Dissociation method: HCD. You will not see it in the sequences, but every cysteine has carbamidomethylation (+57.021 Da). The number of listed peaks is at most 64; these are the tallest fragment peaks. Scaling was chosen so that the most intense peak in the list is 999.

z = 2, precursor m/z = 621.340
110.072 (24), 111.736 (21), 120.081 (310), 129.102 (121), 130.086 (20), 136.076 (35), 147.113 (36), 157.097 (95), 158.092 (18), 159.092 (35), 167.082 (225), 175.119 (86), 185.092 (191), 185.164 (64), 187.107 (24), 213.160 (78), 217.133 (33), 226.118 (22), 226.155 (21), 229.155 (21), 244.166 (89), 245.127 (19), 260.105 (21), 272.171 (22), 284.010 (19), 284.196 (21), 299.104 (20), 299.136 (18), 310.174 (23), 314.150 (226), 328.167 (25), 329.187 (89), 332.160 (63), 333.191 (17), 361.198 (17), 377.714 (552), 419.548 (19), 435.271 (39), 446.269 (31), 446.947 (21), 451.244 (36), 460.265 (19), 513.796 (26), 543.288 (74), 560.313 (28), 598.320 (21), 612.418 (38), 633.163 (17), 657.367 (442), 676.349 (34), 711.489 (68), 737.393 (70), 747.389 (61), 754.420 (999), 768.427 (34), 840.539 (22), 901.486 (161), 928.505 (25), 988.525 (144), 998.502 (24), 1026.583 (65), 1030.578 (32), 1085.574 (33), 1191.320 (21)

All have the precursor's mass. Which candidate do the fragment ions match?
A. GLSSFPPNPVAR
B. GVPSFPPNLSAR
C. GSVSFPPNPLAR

It is B, GVPSFPPNLSAR. b and y ions with a match: 1 for A, 14 for B and 1 for C.

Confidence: 90%
Marked peaks:
y7	754.420
y7++	377.714
y6	657.367
imm F	120.081
internal-PSF-H2O	314.150
internal-PS-H2O	167.082
internal-PS	185.092
y8	901.486
y9	988.525
a2	129.102
b2	157.097
y6++	329.187
y1	175.119
y10++	543.288
y7-NH3	737.393
internal-PSF	332.160
y8++	451.244
internal-FP-CO	217.133
y10	1085.574
y4	446.269
y5	560.313
a3	226.155
internal-FP	245.127
y1-NH3	158.092
y3	333.191